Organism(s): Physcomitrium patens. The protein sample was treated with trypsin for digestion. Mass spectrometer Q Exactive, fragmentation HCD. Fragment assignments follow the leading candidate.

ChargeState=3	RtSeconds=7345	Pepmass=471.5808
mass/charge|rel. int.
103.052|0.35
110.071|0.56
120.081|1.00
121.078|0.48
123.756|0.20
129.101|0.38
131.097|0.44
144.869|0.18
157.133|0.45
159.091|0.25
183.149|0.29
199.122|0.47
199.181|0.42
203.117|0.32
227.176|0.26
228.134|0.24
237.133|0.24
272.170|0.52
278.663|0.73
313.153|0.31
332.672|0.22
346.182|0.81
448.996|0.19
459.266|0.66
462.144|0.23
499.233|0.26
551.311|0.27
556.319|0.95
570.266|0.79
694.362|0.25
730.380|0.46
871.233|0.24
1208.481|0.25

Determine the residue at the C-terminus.
R (arginine).

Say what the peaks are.
346.182  y4
459.266  y5 +L
556.319  y6 +P
278.663  y6^2
730.380  y8 +SS
237.133  b2 +HV
499.233  b4 +DF
570.266  b5 +A
228.134  int. LGG
110.071  imm(H)
120.081  imm(F)

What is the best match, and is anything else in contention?
HVDFALSSPLGGGR
Conf.: 99%
Other candidates: -

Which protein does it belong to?
Uncharacterized protein (LOC112278369, A9S7K2), residues 157 to 170; the same sequence is also encoded elsewhere (other genes: 4).